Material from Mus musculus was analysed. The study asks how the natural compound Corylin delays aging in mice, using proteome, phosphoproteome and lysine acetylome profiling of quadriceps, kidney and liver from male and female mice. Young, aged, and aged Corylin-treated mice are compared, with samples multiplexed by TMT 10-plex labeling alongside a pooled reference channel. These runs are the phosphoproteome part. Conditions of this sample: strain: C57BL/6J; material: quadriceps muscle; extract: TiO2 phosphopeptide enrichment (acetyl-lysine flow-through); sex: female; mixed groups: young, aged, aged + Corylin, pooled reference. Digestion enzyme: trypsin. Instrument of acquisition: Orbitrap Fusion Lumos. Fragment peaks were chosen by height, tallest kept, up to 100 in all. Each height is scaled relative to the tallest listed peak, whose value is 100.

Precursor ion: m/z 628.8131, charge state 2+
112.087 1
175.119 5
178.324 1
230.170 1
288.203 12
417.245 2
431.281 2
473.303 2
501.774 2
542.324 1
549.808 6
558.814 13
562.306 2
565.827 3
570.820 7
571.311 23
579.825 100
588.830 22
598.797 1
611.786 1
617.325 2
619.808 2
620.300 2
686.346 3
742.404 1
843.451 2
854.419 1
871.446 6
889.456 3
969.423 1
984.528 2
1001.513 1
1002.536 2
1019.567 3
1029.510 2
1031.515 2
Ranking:
#1 [TMT6plex]-SRS[Phospho]AEELR	98%
Mods: a TMT 6/10/11-plex tag on the N-terminus and phosphorylation on S3
Calculated mass: 1255.6125 Da
Intensity explained: 60%
Cleavages seen: 5 of 7
Precursor neutral mass: 1255.612 Da
Residues whose order the peaks leave open: S1-R2, A4-E5
Fragment ions:
112.087	immonium R-17
175.119	y1
230.170	tag ion
288.203	y2
417.245	y3
473.303	b2
542.324	b3-98
579.825	prec-98^2+
617.325	y5
619.808	prec-18^2+
620.300	prec-17^2+
686.346	y6-98
742.404	b5-98
871.446	b6-98
969.423	b6
984.528	b7-98